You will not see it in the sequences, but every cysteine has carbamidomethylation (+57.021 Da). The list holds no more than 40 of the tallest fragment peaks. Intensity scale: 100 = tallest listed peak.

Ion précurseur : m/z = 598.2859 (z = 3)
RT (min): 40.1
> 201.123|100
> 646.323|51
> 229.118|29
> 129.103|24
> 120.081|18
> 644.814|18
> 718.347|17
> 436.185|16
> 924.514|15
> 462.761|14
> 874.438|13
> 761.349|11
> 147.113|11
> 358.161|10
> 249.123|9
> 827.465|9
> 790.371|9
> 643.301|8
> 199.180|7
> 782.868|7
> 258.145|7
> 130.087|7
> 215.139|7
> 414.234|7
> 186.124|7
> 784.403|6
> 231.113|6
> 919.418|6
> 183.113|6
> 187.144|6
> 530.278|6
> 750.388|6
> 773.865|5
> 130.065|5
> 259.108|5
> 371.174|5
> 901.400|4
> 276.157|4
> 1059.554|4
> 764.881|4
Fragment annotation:
immonium F: 120.081
y1-H2O: 129.103
y1-NH3: 130.087
y1: 147.113
internal GK: 186.124
a2: 201.123
b2: 229.118
y2-H2O: 258.145
y2: 276.157
b3: 358.161
internal PLC: 371.174
internal DGKL: 414.234
y3: 436.185
y9++: 530.278
y12++: 644.814
y5: 646.323
y13++: 718.347
y6: 761.349
y14-H2O++: 773.865
y14++: 782.868
y7: 874.438
b9-H2O: 901.400
b9: 919.418
y9: 1059.554
Best candidate: DLEFGGDGKLDPLCEK
Confidence in the match: secure, 99%
Modifications: only the fixed ones
Molecular formula: C77H121N19O28S
Calculated monoisotopic mass: 1791.8349 Da
Intensity explained: 76%

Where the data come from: Experimental condition: run type: standard. Fragmented using HCD. Source: synthetic peptides.